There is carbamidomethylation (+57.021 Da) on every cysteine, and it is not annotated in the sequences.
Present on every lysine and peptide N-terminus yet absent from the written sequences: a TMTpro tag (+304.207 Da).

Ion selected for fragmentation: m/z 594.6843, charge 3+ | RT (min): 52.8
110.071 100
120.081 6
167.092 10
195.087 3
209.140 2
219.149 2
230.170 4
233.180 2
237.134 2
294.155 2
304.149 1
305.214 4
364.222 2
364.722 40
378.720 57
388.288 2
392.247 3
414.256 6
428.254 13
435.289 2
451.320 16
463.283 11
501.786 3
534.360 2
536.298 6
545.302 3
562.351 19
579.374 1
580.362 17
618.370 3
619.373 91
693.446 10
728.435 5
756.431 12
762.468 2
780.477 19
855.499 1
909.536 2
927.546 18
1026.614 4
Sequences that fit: {"SAVGHVFSLEK": "high, 99%"}
PTMs: only the fixed ones; Formula: C69[13C]14H134N16[15N]4O22; Calculated mass: 1781.0333 Da; Bond coverage: 10 of 10; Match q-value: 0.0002; Protein: Protein virilizer homolog (VIRMA, Q69YN4); Protein's organism: Homo sapiens; Order not fixed by the main ion series: none
Ions assigned:
110.071 100 immonium H
120.081 6 immonium F
167.092 10 int(GH-CO)
195.087 3 int(GH)
209.140 2 int(HV-CO)
219.149 2 ?
230.170 4 ?
233.180 2 ?
237.134 2 int(HV)
294.155 2 int(VGH)
304.149 1 ?
305.214 4 whole tag
364.222 2 ?
364.722 40 ?
378.720 57 b5++
388.288 2 ?
392.247 3 b1+
414.256 6 ?
428.254 13 b6++
435.289 2 a2+
451.320 16 y1+
463.283 11 b2+
501.786 3 b7++
534.360 2 a3+
536.298 6 b8-H2O++
545.302 3 b8++
562.351 19 b3+
579.374 1 ?
580.362 17 y2+
618.370 3 ?
619.373 91 b4+
693.446 10 y3+
728.435 5 a5+
756.431 12 b5+
762.468 2 y4-H2O+
780.477 19 y4+
855.499 1 b6+
909.536 2 y5-H2O+
927.546 18 y5+
1026.614 4 y6+

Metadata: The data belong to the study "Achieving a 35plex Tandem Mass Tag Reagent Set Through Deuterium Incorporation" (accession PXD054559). Material from Homo sapiens was analysed. Experimental condition: material: cells. Proteins were cut into peptides with trypsin. Fragmentation | HCD.